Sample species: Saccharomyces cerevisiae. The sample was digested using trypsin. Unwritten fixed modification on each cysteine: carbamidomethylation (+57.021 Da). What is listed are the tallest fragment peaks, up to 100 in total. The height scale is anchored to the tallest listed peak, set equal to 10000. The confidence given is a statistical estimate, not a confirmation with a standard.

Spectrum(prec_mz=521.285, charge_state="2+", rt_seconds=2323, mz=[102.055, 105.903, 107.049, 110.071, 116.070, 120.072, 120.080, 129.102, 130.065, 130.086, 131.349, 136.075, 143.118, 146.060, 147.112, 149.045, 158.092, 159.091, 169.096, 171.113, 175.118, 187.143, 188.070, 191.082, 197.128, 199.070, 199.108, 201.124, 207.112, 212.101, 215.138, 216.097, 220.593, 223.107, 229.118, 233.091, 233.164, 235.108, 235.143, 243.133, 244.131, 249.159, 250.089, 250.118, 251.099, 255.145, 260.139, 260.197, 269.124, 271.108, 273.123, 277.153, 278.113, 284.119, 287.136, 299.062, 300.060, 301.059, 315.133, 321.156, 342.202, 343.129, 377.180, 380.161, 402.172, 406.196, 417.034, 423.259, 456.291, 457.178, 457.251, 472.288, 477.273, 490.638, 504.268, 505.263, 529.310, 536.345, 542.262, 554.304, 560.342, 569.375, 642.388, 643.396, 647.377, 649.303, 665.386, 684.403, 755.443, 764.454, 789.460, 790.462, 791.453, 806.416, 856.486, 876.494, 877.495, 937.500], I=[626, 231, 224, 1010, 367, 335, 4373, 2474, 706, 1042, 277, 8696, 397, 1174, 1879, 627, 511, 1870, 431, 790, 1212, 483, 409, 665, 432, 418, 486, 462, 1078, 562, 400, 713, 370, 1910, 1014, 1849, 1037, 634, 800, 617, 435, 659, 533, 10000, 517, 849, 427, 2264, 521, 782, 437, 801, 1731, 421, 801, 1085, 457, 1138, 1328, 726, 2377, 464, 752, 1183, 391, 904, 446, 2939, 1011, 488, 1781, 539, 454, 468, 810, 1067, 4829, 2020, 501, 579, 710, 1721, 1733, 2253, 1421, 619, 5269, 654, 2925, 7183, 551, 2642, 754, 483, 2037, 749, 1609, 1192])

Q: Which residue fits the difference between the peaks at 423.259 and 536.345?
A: Gap of 113.086 observed, consistent with residue mass 113.084 for leucine or isoleucine (L/I).

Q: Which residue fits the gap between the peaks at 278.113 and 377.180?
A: The separation is 99.067, consistent with valine (V) at residue mass 99.068.

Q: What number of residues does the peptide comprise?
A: The peptide has 8 residues.

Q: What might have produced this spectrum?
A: NYVELYLK (prob. 99%)

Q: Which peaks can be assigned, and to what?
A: 102.055 is immonium E | 129.102 is y1-H2O | 130.086 is y1-NH3 | 136.075 is immonium Y | 147.112 is y1 | 250.118 is a2 | 260.197 is y2 | 278.113 is b2 | 342.202 is internal-VEL | 377.180 is b3 | 406.196 is internal-ELY | 423.259 is y3 | 505.263 is internal-YVEL | 536.345 is y4 | 647.377 is y5-H2O | 665.386 is y5 | 764.454 is y6
Another precursor seems to contribute: YSFIGISPR (2+, m/z 520.28): 175.118 is y1 | 472.288 is y4 | 529.310 is y5 | 642.388 is y6 | 789.460 is y7 | 876.494 is y8